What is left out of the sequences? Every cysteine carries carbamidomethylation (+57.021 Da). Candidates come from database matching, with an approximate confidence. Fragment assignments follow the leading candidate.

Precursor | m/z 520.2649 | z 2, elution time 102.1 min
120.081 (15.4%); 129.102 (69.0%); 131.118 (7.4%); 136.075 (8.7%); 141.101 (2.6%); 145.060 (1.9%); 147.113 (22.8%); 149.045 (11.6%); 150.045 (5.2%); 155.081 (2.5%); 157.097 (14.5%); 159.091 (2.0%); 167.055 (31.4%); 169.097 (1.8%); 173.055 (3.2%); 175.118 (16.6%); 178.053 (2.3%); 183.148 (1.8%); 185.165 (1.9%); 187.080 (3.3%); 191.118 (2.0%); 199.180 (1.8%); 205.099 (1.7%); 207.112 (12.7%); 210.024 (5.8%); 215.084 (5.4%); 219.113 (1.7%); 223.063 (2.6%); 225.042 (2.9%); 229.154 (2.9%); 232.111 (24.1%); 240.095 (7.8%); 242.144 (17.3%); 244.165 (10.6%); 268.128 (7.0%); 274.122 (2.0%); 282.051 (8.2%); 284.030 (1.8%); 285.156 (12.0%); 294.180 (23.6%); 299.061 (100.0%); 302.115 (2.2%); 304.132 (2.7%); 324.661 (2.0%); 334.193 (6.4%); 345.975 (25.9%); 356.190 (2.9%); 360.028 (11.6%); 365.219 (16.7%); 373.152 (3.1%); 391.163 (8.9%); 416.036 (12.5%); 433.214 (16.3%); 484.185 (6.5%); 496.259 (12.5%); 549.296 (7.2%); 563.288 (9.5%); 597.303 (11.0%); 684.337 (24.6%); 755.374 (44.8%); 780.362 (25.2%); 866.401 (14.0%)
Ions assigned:
147.11: y1
294.18: y2
365.22: y3
496.26: y4
597.30: y5
684.34: y6
755.37: y7
157.10: b1
285.16: b2
356.19: b3
866.40: y8-NH3
433.21: y8-H2O++
268.13: b2-NH3
129.10: a1
191.12: internal-AF-CO
219.11: internal-AF
304.13: internal-TMA
391.16: internal-ASTM
120.08: Imm-F
Plausible peptides:
1. [+43.0058]-IQASTMAFK [90%]
PTMs: carbamylation on the N-terminus
Theoretical neutral mass: 1038.5168 Da
Share of listed intensity explained: 43%
Bond coverage: 8 of 8
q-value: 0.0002
From protein: Transgelin-2 (TAGLN2, P37802)
Protein's organism: Homo sapiens
Order not fixed by the main ion series: none

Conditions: The origin of the sample is Homo sapiens. Peptides were produced with trypsin as the protease. Spectrometer: Q Exactive.